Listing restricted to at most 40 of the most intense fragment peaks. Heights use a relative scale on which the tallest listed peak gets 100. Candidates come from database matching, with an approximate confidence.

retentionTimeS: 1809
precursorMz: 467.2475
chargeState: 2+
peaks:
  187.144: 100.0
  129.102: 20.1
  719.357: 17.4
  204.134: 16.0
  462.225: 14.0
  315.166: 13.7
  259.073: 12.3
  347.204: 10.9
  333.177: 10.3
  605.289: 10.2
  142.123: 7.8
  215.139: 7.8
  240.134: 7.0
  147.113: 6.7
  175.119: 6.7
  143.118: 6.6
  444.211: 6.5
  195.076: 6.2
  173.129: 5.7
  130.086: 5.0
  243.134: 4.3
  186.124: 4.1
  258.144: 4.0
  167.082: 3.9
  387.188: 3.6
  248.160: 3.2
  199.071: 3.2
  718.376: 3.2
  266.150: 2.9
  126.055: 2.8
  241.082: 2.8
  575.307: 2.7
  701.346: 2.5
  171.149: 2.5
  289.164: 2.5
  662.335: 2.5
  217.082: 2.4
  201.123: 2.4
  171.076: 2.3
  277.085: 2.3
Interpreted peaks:
mz,ion
129.102,y1-H2O
130.086,y1-NH3
147.113,y1
173.129,internal SI-CO
186.124,y2-H2O
187.144,a2
201.123,internal SI
204.134,y2
215.139,b2
240.134,internal IGS-H2O
243.134,internal IE
258.144,internal IGS
315.166,y3-H2O
333.177,y3
387.188,internal GSIE
444.211,y4-H2O
462.225,y4
575.307,y5
662.335,y6
701.346,y7-H2O
719.357,y7
Peptide: TIGSIEEGK (prob. 0.99)
Theoretical neutral mass: 932.4815 Da | Share of listed intensity explained: 73% | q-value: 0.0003 | Source protein: Imidazolonepropionase (hutI, Q73RN8) | Order taken from the database: T1-I2

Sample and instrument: Species of origin: Treponema denticola ATCC 35405. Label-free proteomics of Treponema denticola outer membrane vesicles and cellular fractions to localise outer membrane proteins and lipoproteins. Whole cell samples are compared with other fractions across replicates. Experimental condition: strain: ATCC 35405. For digestion, trypsin was used. The instrument in this experiment was Q Exactive.